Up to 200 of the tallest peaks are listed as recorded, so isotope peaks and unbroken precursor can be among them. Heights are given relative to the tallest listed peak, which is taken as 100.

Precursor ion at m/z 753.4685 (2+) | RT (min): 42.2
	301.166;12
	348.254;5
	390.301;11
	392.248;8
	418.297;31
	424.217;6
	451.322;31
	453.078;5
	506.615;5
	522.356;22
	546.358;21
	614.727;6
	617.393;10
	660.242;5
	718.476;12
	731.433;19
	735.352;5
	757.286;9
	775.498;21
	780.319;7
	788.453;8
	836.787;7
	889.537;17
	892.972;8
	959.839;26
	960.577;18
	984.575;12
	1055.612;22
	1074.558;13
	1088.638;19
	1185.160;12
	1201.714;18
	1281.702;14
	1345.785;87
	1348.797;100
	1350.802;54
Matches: {"(+304.21)-LQANGPVAK(+304.21)": "99%"}
Modified residues: a TMTpro tag on the N-terminus and a TMTpro tag on K9; Monoisotopic mass: 1504.9223 Da; Matched intensity: 40%; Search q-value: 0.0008; Organism: Homo sapiens; Measured neutral mass: 1504.922 Da; Stretches of unproven order: P6-V7
Interpreted peaks: 451.322 y1 | 522.356 y2 | 718.476 y4 | 775.498 y5 | 889.537 y6 | 960.577 y7 | 1088.638 y8 | 418.297 b1 | 546.358 b2 | 617.393 b3 | 731.433 b4 | 788.453 b5 | 984.575 b7 | 1055.612 b8 | 390.301 a1

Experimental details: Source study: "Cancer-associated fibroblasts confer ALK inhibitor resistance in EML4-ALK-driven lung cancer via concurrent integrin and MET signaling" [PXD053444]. Organism(s): Homo sapiens. Enzymatic digestion was performed using trypsin. Recorded on Q Exactive.